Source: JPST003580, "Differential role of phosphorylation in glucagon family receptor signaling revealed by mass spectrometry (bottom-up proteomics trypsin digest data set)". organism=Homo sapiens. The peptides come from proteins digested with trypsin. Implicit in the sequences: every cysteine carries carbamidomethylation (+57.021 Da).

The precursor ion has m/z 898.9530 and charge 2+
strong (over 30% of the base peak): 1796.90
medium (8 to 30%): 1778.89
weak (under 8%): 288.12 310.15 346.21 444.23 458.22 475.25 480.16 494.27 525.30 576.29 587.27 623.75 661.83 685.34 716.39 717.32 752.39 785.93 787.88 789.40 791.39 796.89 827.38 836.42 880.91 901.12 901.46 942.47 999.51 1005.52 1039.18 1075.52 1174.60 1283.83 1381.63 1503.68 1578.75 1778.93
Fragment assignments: 310.15 b3, 346.21 y3, 458.22 y4-NH3, 475.25 y4, 494.27 b5, 661.83 b12++, 716.39 y6, 1174.60 y10, 1796.90 precursor
Proposed sequence: HATALEELSEQLEQAK (90%)
Monoisotopic mass: 1795.8952 Da; Backbone bonds with an ion: 6 of 15; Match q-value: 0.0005; Neutral mass: 1795.891 Da; Order not shown by the fragments: H1-T3, A4-L5, E7-E10, Q11-L12, Q14-K16